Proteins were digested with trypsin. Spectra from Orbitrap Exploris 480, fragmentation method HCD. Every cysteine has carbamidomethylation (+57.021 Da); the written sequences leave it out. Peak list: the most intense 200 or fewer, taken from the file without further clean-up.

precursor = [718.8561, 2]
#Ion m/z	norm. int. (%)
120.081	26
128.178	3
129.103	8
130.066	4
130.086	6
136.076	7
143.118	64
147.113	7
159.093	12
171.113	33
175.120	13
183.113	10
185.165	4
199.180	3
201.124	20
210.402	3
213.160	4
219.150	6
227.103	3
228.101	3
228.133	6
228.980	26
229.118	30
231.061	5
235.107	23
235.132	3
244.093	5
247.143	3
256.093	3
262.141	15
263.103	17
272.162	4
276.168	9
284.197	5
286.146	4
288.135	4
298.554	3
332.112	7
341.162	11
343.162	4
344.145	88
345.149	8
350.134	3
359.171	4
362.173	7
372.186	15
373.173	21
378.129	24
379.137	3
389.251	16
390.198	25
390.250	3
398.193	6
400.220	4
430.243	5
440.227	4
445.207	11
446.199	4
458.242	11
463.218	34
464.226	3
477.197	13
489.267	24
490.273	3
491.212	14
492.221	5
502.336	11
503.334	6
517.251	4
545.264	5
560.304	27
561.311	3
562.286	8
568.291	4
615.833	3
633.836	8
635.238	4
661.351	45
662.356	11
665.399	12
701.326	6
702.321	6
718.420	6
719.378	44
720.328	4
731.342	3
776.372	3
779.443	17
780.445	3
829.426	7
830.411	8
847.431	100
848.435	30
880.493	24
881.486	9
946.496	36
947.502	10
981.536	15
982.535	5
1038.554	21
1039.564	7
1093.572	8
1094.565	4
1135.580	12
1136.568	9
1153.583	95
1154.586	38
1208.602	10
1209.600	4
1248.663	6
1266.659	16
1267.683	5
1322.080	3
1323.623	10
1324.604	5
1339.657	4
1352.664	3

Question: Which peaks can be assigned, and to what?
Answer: y7 847.43, b3 344.15, internal-AV-CO 143.12, y6 661.35, y8 946.50, a4 463.22, internal-AV 171.11, b2 229.12, y7 M+1 848.44, y5 560.30, immonium F 120.08, y3 390.20, internal-DDF 378.13, y4 489.27, internal-DF-CO 235.11, y3-NH3 373.17, a2 201.12, internal-DF 263.10, y3-H2O 372.19, y2 262.14, b4 491.21, internal-DDFV 477.20, immonium W 159.09, internal-VWTA 458.24, y6 M+1 662.36, internal-WTA-H2O 341.16, y8 M+1 947.50, y11 1323.62, y10 1208.60, y1-H2O 129.10, y7-NH3 830.41, b3 M+1 345.15, y9 1093.57, y1 147.11, y7-H2O 829.43, internal-DFV 362.17, internal-VQ 228.13, y1-NH3 130.09, internal-FV-CO 219.15, internal-QD 244.09, internal-DD 231.06, internal-TAV 272.16, y10 M+1 1209.60, internal-WTA 359.17, internal-TAVQ 400.22, internal-WT 288.14, internal-VQD 343.16, a4 M+1 464.23, y4 M+1 490.27, y5 M+1 561.31, internal-FV 247.14

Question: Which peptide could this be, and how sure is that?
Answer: LDDFVWTAVQDK
Probability correct: 99%
Alternatives: -

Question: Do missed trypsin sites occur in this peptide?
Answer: No missed sites.

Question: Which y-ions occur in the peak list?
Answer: y1, y2, y3, y4, y5, y6, y7, y8, y9, y10 and y11.